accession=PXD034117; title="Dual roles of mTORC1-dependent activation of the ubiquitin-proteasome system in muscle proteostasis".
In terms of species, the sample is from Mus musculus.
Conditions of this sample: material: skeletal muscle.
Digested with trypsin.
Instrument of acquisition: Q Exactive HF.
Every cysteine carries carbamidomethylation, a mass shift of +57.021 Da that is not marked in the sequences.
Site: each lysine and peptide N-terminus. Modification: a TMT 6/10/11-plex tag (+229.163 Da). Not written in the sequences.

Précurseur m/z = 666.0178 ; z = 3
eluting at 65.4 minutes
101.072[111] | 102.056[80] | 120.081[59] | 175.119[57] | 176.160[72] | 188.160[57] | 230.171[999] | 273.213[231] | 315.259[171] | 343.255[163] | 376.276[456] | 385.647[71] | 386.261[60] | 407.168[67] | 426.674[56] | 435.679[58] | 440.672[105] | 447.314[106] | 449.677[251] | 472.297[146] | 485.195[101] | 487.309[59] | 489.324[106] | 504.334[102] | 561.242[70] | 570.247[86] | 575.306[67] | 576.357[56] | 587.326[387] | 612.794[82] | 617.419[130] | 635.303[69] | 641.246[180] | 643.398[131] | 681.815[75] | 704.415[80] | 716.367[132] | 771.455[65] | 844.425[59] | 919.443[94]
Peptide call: DVMEGSAM(+15.99)LIQEAK
Est. probability: 0.60
Alternatives: something unlisted, probability 0.40
Marked peaks:
cleaved tag: 230.17
y1: 376.28
Q immonium: 101.07
y2: 447.31
b7: 919.44
y4: 704.42
E immonium: 102.06
b3: 575.31
y3: 576.36